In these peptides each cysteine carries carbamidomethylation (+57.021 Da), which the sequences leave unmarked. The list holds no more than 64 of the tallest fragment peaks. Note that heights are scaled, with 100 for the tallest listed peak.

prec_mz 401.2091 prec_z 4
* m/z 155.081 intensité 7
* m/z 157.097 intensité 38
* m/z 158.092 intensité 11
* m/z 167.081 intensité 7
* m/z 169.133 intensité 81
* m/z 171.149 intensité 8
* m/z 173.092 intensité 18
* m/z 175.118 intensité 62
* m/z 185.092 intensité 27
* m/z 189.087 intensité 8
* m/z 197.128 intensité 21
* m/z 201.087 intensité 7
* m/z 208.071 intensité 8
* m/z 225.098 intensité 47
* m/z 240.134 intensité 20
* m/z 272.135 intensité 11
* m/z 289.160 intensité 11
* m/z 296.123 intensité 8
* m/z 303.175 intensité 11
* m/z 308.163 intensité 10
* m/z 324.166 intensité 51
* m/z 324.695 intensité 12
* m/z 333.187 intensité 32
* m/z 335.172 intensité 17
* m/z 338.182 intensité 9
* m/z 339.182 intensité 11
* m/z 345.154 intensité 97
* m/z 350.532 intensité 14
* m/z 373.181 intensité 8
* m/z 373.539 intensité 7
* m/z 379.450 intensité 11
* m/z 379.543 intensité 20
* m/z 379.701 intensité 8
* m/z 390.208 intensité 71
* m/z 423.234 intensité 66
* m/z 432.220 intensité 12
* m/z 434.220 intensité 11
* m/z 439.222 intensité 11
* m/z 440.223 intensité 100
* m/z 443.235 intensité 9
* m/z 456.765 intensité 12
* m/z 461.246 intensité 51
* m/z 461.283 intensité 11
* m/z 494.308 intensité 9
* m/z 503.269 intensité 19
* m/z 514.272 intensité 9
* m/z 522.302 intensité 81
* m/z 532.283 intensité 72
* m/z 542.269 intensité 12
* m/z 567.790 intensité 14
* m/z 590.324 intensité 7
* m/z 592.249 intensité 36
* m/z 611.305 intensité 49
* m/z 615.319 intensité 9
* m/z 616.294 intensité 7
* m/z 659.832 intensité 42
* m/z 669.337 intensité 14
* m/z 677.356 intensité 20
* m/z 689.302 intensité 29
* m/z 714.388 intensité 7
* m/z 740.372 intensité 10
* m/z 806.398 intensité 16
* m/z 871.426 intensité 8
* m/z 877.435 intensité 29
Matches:
1. SPVPSEKAESEKSAR	0.99
Mods: none; Formula: C66H112N20O26; Theoretical neutral mass: 1600.8057 Da; Error: +1.0 ppm; Backbone bonds with an ion: 13 of 14; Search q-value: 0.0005; Protein: Neurofilament protein (NF220, Q25388)
Interpreted peaks: 157.097 [a2] | 158.092 [y1-NH3] | 167.081 [b2-H2O] | 175.118 [y1] | 185.092 [b2] | 333.187 [y3] | 339.182 [y6^2+] | 379.450 [y14^4+] | 379.701 [y14^4+ 13C] | 439.222 [y8^2+] | 440.223 [y12^3+] | 461.283 [y4] | 503.269 [y9^2+] | 567.790 [y10^2+] | 590.324 [y5] | 611.305 [y11^2+] | 659.832 [y12^2+] | 677.356 [y6] | 806.398 [y7] | 877.435 [y8]

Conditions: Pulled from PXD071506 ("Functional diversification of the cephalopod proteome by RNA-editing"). Species in the dataset: Homo sapiens and Doryteuthis pealeii. Cleavage enzyme: trypsin. The peptide ions were fragmented by HCD; the mass spectrometer was Orbitrap Exploris 480.